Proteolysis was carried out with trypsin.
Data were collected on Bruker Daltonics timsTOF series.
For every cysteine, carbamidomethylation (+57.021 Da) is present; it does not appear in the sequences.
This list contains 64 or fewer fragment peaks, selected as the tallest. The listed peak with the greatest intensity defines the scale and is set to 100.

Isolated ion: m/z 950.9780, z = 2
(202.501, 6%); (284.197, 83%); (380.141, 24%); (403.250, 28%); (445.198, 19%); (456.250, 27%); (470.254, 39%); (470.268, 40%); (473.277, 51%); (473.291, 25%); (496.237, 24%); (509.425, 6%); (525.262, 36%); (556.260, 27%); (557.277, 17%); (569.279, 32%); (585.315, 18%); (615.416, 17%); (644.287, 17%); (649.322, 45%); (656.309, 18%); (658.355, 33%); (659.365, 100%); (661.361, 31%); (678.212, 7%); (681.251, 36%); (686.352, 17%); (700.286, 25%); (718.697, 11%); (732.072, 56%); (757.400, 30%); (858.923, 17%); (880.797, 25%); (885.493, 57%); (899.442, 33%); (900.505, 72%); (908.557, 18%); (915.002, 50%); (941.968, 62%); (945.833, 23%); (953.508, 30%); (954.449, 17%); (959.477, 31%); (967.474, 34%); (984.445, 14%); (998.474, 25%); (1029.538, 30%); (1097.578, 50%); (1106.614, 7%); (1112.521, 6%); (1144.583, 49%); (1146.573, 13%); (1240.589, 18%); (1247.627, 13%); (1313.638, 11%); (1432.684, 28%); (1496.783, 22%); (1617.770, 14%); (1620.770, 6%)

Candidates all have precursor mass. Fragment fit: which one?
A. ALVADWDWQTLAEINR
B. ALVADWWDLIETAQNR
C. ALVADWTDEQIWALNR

Chosen: C (ALVADWTDEQIWALNR). Matching b and y ions: 4 for A, 4 for B and 10 for C.

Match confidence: secure
Fragment assignments: 473.28 is y4, 659.37 is y5, 900.51 is y7, 1029.54 is y8, 1144.58 is y9, 1617.77 is y13, 858.92 is y14²⁺, 284.20 is b3, 470.27 is b5, 757.40 is b7, 456.25 is y4-NH3, 941.97 is prec-H2O²⁺, 557.28 is EQIW internal